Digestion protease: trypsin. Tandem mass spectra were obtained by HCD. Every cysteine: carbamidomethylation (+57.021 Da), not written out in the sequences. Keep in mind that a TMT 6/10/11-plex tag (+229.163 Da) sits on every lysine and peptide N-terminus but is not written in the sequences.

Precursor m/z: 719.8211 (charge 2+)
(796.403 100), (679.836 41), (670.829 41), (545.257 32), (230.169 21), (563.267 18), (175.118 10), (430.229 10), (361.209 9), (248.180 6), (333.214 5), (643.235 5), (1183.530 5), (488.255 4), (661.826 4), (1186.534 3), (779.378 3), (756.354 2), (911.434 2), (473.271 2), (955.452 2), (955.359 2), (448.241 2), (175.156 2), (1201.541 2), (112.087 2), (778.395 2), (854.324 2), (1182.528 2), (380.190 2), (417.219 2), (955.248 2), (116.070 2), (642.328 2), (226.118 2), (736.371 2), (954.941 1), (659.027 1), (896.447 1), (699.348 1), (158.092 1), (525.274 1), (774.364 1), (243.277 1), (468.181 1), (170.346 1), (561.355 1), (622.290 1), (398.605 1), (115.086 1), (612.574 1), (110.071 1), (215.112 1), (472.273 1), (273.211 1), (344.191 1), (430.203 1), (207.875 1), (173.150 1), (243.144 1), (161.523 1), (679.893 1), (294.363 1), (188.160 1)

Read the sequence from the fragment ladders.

Taking the precursor at m/z 719.8211 with its charge of 2+, we get a neutral mass of 1437.628 Da.

y ladder, read from the C-terminal end, beginning with water plus a proton (19.018):
y1 175.118: +156.100 = R
y? 417.219: +242.101 = tentatively N + Q, order unknown
y? 488.255: +71.036 = A
y? 642.328: +154.073 = tentatively G + P, order unknown
y? 699.348: +57.020 = G
y? 796.403: +97.055 = P
y? 911.434: +115.031 = D
Intact peptide (MH+) less the final y ion: 527.20 = a gap that this step does not resolve

b series, reading in from the N-terminus, initial value a proton (1.007):
b1 361.209: +360.202 = M with the terminal +229.16
b? 643.235: +282.026 = a gap that this step does not resolve
b? 854.324: +211.089 = tentatively N + P, order unknown

Joining the ladders at b 361.209 and y 911.434: 167.00 = S(+79.97)
Joining the ladders at b 854.324 and y 642.328: 57.01 = G
Joining the ladders at b 854.324 and y 488.255: 97.06 = P

These singly charged ions give only part of the sequence: MS(ph)DPGGPA[242.101]R.

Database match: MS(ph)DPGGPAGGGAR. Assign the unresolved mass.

The gap of 242.101 is GGGA, calculated 242.102.
The peptide's calculated mass is 1437.627 Da.

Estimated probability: 99%
Ions assigned: imm. R-NH3 = 112.09, y1-NH3 = 158.09, y1 = 175.12, internal GPA = 226.12, cleaved tag = 230.17, a1 = 333.21, b1 = 361.21, internal PGGPA = 380.19, y5 = 417.22, b2-H3PO4 = 430.23, y6 = 488.26, b3-H3PO4 = 545.26, y8 = 642.33, b3 = 643.24, p-H3PO4^2 = 670.83, y9 = 699.35, b6-H3PO4 = 756.35, y10-NH3 = 779.38, y10 = 796.40, b6 = 854.32, y11 = 911.43